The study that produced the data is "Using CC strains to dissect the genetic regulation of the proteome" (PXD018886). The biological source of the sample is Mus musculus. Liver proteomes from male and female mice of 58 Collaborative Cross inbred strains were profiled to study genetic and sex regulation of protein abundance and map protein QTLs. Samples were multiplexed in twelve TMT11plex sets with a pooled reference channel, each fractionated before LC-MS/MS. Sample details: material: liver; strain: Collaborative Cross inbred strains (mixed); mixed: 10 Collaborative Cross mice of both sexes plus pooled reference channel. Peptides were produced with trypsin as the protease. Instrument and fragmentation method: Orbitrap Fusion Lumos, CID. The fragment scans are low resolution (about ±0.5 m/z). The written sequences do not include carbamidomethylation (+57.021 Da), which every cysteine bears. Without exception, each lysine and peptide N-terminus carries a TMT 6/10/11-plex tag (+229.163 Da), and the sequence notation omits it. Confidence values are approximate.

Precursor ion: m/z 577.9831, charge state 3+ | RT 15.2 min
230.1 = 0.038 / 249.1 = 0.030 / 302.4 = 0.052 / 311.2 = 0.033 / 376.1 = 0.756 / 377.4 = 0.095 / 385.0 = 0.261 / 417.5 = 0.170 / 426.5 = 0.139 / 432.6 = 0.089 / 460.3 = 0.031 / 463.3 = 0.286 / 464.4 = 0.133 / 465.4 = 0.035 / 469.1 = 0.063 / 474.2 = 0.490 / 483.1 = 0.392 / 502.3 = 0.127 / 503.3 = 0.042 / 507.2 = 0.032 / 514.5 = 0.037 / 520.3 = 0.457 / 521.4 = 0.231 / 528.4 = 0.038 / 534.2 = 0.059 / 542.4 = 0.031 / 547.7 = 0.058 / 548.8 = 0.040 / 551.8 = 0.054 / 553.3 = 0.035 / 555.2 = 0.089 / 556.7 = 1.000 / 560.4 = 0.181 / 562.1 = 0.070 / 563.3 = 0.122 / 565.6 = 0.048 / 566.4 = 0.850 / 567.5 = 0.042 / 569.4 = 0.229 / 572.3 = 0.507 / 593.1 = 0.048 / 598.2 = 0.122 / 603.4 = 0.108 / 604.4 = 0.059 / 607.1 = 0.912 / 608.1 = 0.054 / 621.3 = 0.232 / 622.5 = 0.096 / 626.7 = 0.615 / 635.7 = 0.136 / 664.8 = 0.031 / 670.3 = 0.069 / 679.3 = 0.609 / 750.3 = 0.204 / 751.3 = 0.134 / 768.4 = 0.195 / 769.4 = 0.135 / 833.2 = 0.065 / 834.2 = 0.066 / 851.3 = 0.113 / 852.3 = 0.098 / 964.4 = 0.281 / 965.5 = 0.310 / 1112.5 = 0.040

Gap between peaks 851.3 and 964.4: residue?
Peak-to-peak difference 113.1; matches leucine or isoleucine (L/I), residue mass 113.1.

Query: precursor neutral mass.
1730.927 Da, from (m/z − 1.00728) × 3.

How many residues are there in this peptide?
Number of residues: 11.

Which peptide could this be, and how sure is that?
QYENSIFTGSK
Probability correct: 0.99
Other candidates: none

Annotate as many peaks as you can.
463.3 -> y2 | 520.3 -> y3 | 621.3 -> y4 | 311.2 -> y4^2 | 768.4 -> y5 | 385.0 -> y5^2 | 851.3 -> b5 | 426.5 -> b5^2 | 964.4 -> b6 | 483.1 -> b6^2 | 556.7 -> b7^2 | 607.1 -> b8^2 | 635.7 -> b9^2 | 679.3 -> b10^2 | 502.3 -> y3-18 | 603.4 -> y4-18 | 572.3 -> precursor-18^3 | 622.5 -> y4 M+1